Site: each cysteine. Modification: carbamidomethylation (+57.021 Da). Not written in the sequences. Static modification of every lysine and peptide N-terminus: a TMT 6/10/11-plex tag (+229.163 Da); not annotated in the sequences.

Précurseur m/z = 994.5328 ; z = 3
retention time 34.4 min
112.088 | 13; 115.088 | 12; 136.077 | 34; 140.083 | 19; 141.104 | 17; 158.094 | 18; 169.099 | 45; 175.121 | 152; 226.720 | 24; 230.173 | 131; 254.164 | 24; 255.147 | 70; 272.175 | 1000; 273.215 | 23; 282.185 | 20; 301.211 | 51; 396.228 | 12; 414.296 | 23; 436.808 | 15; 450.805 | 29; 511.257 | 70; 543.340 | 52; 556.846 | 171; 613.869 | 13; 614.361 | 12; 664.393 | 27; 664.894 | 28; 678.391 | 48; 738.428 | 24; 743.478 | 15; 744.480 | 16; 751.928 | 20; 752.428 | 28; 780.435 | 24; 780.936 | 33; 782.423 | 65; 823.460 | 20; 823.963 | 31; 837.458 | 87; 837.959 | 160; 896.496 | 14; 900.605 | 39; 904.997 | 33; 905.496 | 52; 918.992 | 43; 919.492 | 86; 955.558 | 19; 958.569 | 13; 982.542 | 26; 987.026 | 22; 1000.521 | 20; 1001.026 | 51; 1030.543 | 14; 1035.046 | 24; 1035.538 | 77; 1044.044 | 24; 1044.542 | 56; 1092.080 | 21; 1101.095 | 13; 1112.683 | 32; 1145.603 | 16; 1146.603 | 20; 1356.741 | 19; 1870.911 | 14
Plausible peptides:
  ALEKPDGGEFGNYYSLPALNDPR | 99%
Formula: C129[13C]8H207N31[15N]2O41 | Precursor error: +14.4 ppm | Share of listed intensity explained: 82% | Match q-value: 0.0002 | Protein: Aconitate hydratase 1 (ACO1, Q42560) | Protein positions: 13-35 | Protein's organism: Arabidopsis thaliana | Neutral mass: 2980.577 Da | Residues the ladder does not order: P5-D6, P17-D21
Peak labels:
- 175.121: y1
- 272.175: y2
- 782.423: y7
- 982.542: y9
- 1145.603: y10
- 301.211: b1
- 414.296: b2
- 543.340: b3
- 900.605: b4
- 450.805: b4++
- 1112.683: b6
- 556.846: b6++
- 613.869: b8++
- 678.391: b9++
- 751.928: b10++
- 780.435: b11++
- 837.458: b12++
- 918.992: b13++
- 1000.521: b14++
- 1044.044: b15++
- 158.094: y1-NH3
- 254.164: y2-H2O
- 255.147: y2-NH3
- 273.215: a1
- 141.104: internal PA-CO
- 169.099: internal PA
- 282.185: internal LPA
- 396.228: internal PALN
- 511.257: internal PALND
- 112.088: R-NH3 immonium
- 136.077: Y immonium
- 230.173: tag ion
- 614.361: b8++ isotope
- 752.428: b10++ isotope
- 780.936: b11++ isotope
- 837.959: b12++ isotope
- 919.492: b13++ isotope
- 1044.542: b15++ isotope
- 1146.603: y10 isotope

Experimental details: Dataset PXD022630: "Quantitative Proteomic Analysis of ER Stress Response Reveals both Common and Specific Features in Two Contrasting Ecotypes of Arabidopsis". The biological material was derived from Arabidopsis thaliana. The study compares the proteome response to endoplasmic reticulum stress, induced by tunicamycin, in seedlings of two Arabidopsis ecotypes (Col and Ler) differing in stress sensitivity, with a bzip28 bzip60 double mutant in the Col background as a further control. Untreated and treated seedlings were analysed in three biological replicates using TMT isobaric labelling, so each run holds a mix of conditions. The sample: material: whole seedlings. Digestion was done with trypsin. For these measurements the instrument was Q Exactive and fragmentation was done by HCD.